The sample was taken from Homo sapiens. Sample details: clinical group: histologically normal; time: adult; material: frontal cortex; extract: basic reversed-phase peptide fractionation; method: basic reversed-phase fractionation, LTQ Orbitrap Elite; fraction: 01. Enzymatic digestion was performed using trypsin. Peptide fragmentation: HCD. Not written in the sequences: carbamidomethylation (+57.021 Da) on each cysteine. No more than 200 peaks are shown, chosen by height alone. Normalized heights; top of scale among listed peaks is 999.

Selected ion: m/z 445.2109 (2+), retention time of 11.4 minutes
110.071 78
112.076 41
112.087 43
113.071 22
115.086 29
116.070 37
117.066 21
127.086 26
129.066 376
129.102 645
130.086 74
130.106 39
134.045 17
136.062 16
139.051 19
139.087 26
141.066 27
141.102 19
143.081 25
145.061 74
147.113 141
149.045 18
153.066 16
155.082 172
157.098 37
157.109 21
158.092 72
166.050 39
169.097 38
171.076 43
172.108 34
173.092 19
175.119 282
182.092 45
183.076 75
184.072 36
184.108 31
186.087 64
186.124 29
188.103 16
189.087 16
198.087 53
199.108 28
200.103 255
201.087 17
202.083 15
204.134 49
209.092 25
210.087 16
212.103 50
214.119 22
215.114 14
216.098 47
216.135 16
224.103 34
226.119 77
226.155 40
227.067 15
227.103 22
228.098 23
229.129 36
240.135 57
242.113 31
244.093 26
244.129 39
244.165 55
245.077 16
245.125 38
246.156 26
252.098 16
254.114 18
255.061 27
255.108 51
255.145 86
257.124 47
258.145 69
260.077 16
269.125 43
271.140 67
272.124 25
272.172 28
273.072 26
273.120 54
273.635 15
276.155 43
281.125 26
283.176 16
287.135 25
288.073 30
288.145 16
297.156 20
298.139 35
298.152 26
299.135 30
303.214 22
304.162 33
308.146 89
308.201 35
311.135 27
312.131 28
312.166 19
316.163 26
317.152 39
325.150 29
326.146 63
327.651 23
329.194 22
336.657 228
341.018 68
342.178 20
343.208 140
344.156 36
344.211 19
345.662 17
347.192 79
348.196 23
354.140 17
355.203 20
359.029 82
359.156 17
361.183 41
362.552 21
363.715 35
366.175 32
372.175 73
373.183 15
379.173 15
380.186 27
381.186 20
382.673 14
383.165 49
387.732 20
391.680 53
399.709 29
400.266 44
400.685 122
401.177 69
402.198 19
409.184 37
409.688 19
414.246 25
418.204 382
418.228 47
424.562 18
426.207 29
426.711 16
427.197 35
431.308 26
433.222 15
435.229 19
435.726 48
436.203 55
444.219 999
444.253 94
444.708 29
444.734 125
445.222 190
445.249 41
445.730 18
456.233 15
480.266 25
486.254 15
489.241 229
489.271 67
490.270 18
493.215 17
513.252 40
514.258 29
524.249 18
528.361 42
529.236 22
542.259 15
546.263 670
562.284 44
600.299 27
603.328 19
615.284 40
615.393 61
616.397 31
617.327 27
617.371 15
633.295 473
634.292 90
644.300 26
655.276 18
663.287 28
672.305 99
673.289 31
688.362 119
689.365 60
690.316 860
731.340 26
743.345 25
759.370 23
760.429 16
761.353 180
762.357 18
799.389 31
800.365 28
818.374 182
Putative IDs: {"AGAGSGAGGER": "very high, 99%"}
Mods: none; Elemental formula: C33H56N14O15; Calculated monoisotopic mass: 888.4050 Da; Explained intensity: 46%; Bond coverage: 10 of 10; Source protein: Alpha-1-syntrophin (SNTA1, Q13424); Observed mass: 888.407 Da; Residues whose order the peaks leave open: none
Fragment assignments: imm. R-17 = 112.087, int. GS-28 = 117.066, b2 = 129.066, int. GS = 145.061, y1-18 = 157.109, y1-17 = 158.092, a3 = 172.108, y1 = 175.119, b3-18 = 182.092, int. GSG-18 = 184.072, int. GAG = 186.087, int. AGS-18 = 198.087, b3 = 200.103, int. GSG = 202.083, int. AGS = 216.098, a4 = 229.129, int. GGE = 244.093, y5^2 = 245.125, b4 = 257.124, int. GAGS = 273.120, y6^2 = 273.635, y2-17 = 287.135, y2 = 304.162, y7-18^2 = 308.146, a5 = 316.163, y7^2 = 317.152, b5-18 = 326.146, y8-18^2 = 336.657, b5 = 344.156, y8^2 = 345.662, y3 = 361.183, y9-18^2 = 372.175, a6 = 373.183, b6-18 = 383.165, y10-18^2 = 400.685, b6 = 401.177, y4 = 418.204, p-18^2 = 436.203, y5 = 489.241, b8 = 529.236, y6 = 546.263, y7-18 = 615.284, y7 = 633.295, y7 isotope = 634.292, y8-18 = 672.305, y8-17 = 673.289, y8 = 690.316, y9-18 = 743.345, y9 = 761.353, y9 isotope = 762.357, y10-18 = 800.365, y10 = 818.374